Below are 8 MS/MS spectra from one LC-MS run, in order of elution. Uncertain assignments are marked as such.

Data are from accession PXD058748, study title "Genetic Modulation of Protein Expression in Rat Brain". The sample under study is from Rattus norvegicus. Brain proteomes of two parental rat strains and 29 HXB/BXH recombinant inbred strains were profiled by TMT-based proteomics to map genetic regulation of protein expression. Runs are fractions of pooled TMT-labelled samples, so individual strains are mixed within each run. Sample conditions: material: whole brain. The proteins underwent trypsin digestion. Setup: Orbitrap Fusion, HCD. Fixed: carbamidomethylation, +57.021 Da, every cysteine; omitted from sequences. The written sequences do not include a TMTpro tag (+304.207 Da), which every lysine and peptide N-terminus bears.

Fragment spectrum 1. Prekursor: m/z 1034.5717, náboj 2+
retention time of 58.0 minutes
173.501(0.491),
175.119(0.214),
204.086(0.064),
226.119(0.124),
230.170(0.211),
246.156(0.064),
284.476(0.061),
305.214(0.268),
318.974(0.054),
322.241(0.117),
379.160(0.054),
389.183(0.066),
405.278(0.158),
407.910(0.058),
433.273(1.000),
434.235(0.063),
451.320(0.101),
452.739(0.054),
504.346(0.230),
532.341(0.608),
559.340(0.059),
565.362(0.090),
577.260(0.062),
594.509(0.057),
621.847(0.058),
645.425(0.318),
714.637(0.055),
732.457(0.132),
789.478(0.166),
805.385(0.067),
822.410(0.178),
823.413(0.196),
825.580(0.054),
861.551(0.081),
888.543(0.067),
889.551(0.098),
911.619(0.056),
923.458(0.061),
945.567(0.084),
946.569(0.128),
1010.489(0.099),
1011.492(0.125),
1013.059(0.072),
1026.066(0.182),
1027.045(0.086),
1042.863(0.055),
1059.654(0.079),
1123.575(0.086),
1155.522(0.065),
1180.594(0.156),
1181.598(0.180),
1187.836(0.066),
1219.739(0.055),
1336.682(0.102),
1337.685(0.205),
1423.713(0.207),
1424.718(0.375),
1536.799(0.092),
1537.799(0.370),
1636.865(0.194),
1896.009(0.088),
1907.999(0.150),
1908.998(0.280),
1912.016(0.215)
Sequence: QVISGVGISTPQYSTAR
P(correct): 99%
Runners-up: nothing close
Residues whose order the peaks leave open: P11-Y13, S14-T15
Peak assignments: 175.119: y1 +R | 246.156: y2 +A | 434.235: y4 +ST | 822.410: y7 +PQY | 923.458: y8 +T | 1010.489: y9 +S | 1123.575: y10 +I | 1180.594: y11 +G | 1336.682: y13 +GV | 1423.713: y14 +S | 1536.799: y15 +I | 433.273: b1 +Q | 532.341: b2 +V | 645.425: b3 +I | 732.457: b4 +S | 789.478: b5 +G | 888.543: b6 +V | 945.567: b7 +G | 805.385: y7-NH3 | 405.278: a1 | 504.346: a2 | 1026.066: prec-NH3²⁺ | 226.119: int(PQ) | 379.160: int(QYS) | 389.183: int(PQY) | 577.260: int(PQYST) | 305.214: cleaved tag | 1011.492: y9 isotope | 1181.598: y11 isotope

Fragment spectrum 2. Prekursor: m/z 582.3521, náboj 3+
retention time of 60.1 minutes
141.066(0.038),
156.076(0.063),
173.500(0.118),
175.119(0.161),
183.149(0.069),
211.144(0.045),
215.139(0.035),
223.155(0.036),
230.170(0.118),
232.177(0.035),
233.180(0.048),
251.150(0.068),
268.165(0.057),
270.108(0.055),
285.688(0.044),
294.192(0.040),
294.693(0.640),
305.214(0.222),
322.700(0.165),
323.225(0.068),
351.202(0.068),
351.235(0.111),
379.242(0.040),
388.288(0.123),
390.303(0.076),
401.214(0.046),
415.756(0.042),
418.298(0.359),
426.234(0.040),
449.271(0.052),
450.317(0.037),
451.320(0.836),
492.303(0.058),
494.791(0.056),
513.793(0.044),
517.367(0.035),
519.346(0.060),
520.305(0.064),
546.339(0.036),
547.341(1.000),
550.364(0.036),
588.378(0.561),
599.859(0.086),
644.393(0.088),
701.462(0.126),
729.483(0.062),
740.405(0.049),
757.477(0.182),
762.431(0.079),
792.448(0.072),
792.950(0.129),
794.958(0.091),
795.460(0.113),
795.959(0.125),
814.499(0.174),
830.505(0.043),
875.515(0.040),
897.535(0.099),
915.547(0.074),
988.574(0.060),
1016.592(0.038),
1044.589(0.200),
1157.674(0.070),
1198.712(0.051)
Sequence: LEPLGTELHK
P(correct): 99%
Runners-up: nothing close
Residues whose order the peaks leave open: none
Peak assignments: 451.320: y1 +K | 588.378: y2 +H | 294.693: y2²⁺ | 701.462: y3 +L | 351.235: y3²⁺ | 830.505: y4 +E | 415.756: y4²⁺ | 988.574: y6 +GT | 494.791: y6²⁺ | 1198.712: y8 +PL | 599.859: y8²⁺ | 418.298: b1 +L | 547.341: b2 +E | 644.393: b3 +P | 757.477: b4 +L | 814.499: b5 +G | 915.547: b6 +T | 1044.589: b7 +E | 1157.674: b8 +L | 897.535: b6-H2O | 390.303: a1 | 519.346: a2 | 729.483: a4 | 1016.592: a7 | 183.149: int(PL-CO) | 211.144: int(PL) | 223.155: int(LH-CO) | 251.150: int(LH) | 268.165: int(PLG) | 305.214: cleaved tag

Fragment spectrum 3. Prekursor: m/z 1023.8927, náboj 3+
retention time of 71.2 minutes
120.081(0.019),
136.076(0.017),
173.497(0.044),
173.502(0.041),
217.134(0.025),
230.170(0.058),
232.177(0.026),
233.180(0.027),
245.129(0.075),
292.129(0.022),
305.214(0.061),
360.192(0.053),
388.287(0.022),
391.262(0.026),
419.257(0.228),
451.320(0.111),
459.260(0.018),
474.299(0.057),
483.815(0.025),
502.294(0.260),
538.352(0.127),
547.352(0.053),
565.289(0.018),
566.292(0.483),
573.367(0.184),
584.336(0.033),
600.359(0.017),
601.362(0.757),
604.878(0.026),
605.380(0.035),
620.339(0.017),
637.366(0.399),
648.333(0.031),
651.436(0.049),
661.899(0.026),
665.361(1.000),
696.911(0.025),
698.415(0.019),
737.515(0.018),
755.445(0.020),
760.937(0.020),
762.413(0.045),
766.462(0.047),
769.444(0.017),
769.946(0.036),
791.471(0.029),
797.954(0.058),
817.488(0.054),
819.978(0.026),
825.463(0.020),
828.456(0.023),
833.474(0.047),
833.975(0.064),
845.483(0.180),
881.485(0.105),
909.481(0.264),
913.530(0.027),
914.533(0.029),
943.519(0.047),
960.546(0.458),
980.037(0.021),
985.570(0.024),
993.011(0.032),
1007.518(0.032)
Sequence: KQTIENSQGAYQEAFDISK
P(correct): 90%
Runners-up: nothing close
Residues whose order the peaks leave open: Q2-T3, I4-E5, S7-Q8, Y11-A14
Peak assignments: 451.320: y1 +K | 538.352: y2 +S | 651.436: y3 +I | 766.462: y4 +D | 913.530: y5 +F | 737.515: b1 +K | 483.815: b3²⁺ +QT | 604.878: b5²⁺ +IE | 661.899: b6²⁺ +N | 769.444: b8²⁺ +SQ | 797.954: b9²⁺ +G | 833.474: b10²⁺ +A | 760.937: b8-NH3²⁺ | 120.081: F immonium | 136.076: Y immonium | 305.214: cleaved tag | 605.380: b5²⁺ isotope | 833.975: b10²⁺ isotope | 914.533: y5 isotope

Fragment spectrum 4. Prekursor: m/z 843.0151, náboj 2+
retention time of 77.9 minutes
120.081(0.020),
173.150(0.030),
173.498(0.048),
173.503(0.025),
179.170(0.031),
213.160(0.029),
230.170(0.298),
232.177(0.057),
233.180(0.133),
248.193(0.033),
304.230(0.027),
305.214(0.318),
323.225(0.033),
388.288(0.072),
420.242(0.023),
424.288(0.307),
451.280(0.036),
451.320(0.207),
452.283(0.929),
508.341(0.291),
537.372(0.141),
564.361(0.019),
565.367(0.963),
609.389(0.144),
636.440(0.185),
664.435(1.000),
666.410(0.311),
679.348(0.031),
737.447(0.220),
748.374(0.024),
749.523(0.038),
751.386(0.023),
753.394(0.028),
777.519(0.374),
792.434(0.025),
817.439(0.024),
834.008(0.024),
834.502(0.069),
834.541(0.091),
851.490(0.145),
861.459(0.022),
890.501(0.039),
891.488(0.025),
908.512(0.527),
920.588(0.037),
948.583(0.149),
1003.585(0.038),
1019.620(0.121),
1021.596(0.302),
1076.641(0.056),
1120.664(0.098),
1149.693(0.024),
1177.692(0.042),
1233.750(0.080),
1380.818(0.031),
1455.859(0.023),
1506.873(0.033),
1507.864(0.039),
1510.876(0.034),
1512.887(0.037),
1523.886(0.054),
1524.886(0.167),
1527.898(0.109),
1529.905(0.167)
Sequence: FLVIGNAGTGK
P(correct): 99%
Runners-up: nothing close
Residues whose order the peaks leave open: none
Peak assignments: 451.320: y1 +K | 508.341: y2 +G | 609.389: y3 +T | 666.410: y4 +G | 737.447: y5 +A | 851.490: y6 +N | 908.512: y7 +G | 1021.596: y8 +I | 1120.664: y9 +V | 1233.750: y10 +L | 452.283: b1 +F | 565.367: b2 +L | 664.435: b3 +V | 777.519: b4 +I | 834.541: b5 +G | 948.583: b6 +N | 1019.620: b7 +A | 1076.641: b8 +G | 1177.692: b9 +T | 890.501: y7-H2O | 891.488: y7-NH3 | 1003.585: y8-H2O | 424.288: a1 | 537.372: a2 | 636.440: a3 | 749.523: a4 | 920.588: a6 | 1149.693: a9 | 834.008: prec-H2O²⁺ | 834.502: prec-NH3²⁺ | 213.160: int(LV) | 120.081: F immonium | 305.214: cleaved tag

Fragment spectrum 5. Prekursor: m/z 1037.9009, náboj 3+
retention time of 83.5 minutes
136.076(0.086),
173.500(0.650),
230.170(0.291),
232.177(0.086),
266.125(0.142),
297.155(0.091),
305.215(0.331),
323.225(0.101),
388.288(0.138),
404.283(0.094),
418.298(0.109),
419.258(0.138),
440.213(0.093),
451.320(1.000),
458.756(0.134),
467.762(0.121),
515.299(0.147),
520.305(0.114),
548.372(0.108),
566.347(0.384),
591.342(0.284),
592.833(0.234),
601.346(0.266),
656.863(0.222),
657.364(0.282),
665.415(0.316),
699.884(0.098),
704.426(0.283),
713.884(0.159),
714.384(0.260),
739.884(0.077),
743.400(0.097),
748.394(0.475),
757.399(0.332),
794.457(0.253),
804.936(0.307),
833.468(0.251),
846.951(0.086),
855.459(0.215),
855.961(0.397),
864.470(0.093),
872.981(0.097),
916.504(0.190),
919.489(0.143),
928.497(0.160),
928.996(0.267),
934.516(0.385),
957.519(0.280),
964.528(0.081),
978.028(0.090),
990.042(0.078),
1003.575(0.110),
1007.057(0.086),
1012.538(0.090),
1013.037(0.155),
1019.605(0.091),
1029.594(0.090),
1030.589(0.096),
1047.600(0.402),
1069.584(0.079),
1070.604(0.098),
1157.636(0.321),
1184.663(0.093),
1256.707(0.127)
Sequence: NTALETLHQNSITQVSIYEVDK
P(correct): 99%
Runners-up: nothing close
Residues whose order the peaks leave open: I12-T13
Peak assignments: 451.320: y1 +K | 566.347: y2 +D | 665.415: y3 +V | 794.457: y4 +E | 957.519: y5 +Y | 1070.604: y6 +I | 1157.636: y7 +S | 1256.707: y8 +V | 419.258: b1 +N | 520.305: b2 +T | 591.342: b3 +A | 704.426: b4 +L | 833.468: b5 +E | 934.516: b6 +T | 1047.600: b7 +L | 1184.663: b8 +H | 592.833: b8²⁺ | 656.863: b9²⁺ +Q | 713.884: b10²⁺ +N | 757.399: b11²⁺ +S | 864.470: b13²⁺ +IT | 928.497: b14²⁺ +Q | 978.028: b15²⁺ +V | 916.504: b6-H2O | 1029.594: b7-H2O | 748.394: b11-H2O²⁺ | 804.936: b12-H2O²⁺ | 855.459: b13-H2O²⁺ | 919.489: b14-H2O²⁺ | 1012.538: b16-H2O²⁺ | 1013.037: b16-NH3²⁺ | 1069.584: b17-NH3²⁺ | 1019.605: a7 | 266.125: int(HQ) | 136.076: Y immonium | 305.215: cleaved tag | 657.364: b9²⁺ isotope | 714.384: b10²⁺ isotope | 855.961: b13-H2O²⁺ isotope | 928.996: b14²⁺ isotope | 1030.589: b7-H2O isotope

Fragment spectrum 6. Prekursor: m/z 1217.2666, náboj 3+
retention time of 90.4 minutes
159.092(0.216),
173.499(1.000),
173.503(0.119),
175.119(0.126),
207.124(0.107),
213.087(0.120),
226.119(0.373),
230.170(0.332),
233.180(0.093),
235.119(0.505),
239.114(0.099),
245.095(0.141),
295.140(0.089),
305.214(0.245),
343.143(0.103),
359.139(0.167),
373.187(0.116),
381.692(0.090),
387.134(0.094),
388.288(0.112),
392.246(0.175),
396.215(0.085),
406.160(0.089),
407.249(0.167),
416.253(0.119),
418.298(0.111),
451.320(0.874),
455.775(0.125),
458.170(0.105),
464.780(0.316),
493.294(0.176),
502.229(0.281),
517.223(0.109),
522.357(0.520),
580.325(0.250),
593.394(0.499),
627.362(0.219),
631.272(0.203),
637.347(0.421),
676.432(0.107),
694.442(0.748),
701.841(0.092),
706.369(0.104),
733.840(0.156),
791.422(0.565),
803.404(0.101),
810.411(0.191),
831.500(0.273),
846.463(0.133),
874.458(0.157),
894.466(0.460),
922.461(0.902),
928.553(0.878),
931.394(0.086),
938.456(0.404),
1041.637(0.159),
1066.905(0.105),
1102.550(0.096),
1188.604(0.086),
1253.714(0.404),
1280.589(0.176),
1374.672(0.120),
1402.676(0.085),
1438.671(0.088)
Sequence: STSGPGMPM[Oxidation]NWPQFEEWNPDLPHTAAK
P(correct): 65%
Runners-up: STSGPGM[Oxidation]PMNWPQFEEWNPDLPHTAAK [35%]
Positional isomers that this scan does not fully resolve.
Peak assignments (first sequence): 451.320: y1 +K | 522.357: y2 +A | 593.394: y3 +A | 694.442: y4 +T | 831.500: y5 +H | 416.253: y5²⁺ | 928.553: y6 +P | 464.780: y6²⁺ | 1041.637: y7 +L | 1253.714: y9 +PD | 627.362: y9²⁺ | 392.246: b1 +S | 493.294: b2 +T | 580.325: b3 +S | 637.347: b4 +G | 791.422: b6 +PG | 922.461: b7 +M | 1280.589: b10 +PM[Oxidation]N | 676.432: y4-H2O | 407.249: y5-H2O²⁺ | 455.775: y6-H2O²⁺ | 1102.550: b9-CH4SO | 1402.676: b11-CH4SO | 894.466: a7 | 207.124: int(PH-CO) | 213.087: int(PD) | 226.119: int(PQ) | 235.119: int(PH) | 239.114: int(HT) | 245.095: int(PM[Oxidation]) | 343.143: int(GPGM) | 359.139: int(PM[Oxidation]N) | 373.187: int(PQF) | 406.160: int(FEE) | 502.229: int(PQFE) | 631.272: int(PQFEE) | 159.092: W immonium | 305.214: cleaved tag

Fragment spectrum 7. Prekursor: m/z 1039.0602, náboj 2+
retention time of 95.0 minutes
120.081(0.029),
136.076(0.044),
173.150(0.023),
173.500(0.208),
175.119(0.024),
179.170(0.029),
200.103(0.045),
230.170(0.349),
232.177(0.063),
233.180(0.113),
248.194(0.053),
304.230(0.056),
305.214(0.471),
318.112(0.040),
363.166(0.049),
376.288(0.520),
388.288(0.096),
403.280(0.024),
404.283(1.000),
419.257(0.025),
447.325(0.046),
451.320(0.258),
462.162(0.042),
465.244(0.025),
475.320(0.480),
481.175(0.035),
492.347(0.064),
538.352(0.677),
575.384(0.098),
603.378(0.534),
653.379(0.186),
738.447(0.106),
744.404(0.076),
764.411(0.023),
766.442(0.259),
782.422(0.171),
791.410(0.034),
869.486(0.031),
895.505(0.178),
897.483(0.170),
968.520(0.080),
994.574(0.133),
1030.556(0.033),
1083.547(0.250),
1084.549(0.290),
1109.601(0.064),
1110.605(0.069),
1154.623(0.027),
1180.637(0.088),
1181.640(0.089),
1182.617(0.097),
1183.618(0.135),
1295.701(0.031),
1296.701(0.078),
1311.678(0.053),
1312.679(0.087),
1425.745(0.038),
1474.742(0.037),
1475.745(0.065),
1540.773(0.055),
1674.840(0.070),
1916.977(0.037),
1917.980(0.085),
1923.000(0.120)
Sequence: VAQYMADVLEDSK
P(correct): 99%
Runners-up: nothing close
Residues whose order the peaks leave open: none
Peak assignments: 451.320: y1 +K | 538.352: y2 +S | 653.379: y3 +D | 782.422: y4 +E | 895.505: y5 +L | 994.574: y6 +V | 1109.601: y7 +D | 1180.637: y8 +A | 1311.678: y9 +M | 1474.742: y10 +Y | 404.283: b1 +V | 475.320: b2 +A | 603.378: b3 +Q | 766.442: b4 +Y | 897.483: b5 +M | 968.520: b6 +A | 1083.547: b7 +D | 1182.617: b8 +V | 1295.701: b9 +L | 764.411: y4-H2O | 376.288: a1 | 447.325: a2 | 575.384: a3 | 738.447: a4 | 869.486: a5 | 1154.623: a8 | 1030.556: prec-NH3²⁺ | 200.103: int(AQ) | 318.112: int(MAD) | 363.166: int(AQY) | 481.175: int(YMAD) | 136.076: Y immonium | 305.214: cleaved tag | 1084.549: b7 isotope | 1110.605: y7 isotope | 1181.640: y8 isotope | 1183.618: b8 isotope | 1475.745: y10 isotope

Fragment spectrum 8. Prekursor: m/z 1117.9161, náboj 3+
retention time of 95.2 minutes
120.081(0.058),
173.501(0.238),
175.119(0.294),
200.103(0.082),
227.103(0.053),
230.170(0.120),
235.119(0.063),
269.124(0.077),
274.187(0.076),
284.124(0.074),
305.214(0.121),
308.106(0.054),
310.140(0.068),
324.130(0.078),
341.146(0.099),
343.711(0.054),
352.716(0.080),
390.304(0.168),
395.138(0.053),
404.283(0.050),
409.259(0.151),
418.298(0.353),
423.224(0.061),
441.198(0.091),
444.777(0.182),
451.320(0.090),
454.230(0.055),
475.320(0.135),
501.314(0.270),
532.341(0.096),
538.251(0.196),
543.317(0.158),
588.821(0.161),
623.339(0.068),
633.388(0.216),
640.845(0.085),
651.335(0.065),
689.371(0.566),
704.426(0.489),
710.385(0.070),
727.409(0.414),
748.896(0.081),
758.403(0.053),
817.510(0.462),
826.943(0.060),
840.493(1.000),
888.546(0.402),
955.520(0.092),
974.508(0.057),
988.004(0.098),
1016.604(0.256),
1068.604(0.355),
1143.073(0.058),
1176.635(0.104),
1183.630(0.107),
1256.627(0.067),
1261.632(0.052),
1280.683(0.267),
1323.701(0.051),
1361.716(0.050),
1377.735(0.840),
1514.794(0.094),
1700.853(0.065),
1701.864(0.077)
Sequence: LGGTALAQCFSQLGEHPPDLDLPENLVR
P(correct): 99%
Runners-up: nothing close
Residues whose order the peaks leave open: S11-L13, G14-E15, P23-E24, N25-L26
Peak assignments: 175.119: y1 +R | 274.187: y2 +V | 501.314: y4 +NL | 727.409: y6 +PE | 840.493: y7 +L | 955.520: y8 +D | 1068.604: y9 +L | 1183.630: y10 +D | 1280.683: y11 +P | 640.845: y11²⁺ | 1377.735: y12 +P | 689.371: y12²⁺ | 1514.794: y13 +H | 1700.853: y15 +GE | 418.298: b1 +L | 475.320: b2 +G | 532.341: b3 +G | 633.388: b4 +T | 704.426: b5 +A | 817.510: b6 +L | 888.546: b7 +A | 1016.604: b8 +Q | 1176.635: b9 +C | 1323.701: b10 +F | 988.004: b16²⁺ | 1256.627: b21²⁺ | 710.385: y6-NH3 | 748.896: y13-H2O²⁺ | 390.304: a1 | 200.103: int(AQ) | 227.103: int(PE) | 235.119: int(HP) | 308.106: int(CF) | 310.140: int(PPD) | 324.130: int(GEH) | 341.146: int(PEN) | 395.138: int(CFS) | 423.224: int(PPDL) | 441.198: int(PDLD) | 454.230: int(LPEN) | 538.251: int(PPDLD) | 651.335: int(PPDLDL) | 120.081: F immonium | 305.214: cleaved tag | 1701.864: y15 isotope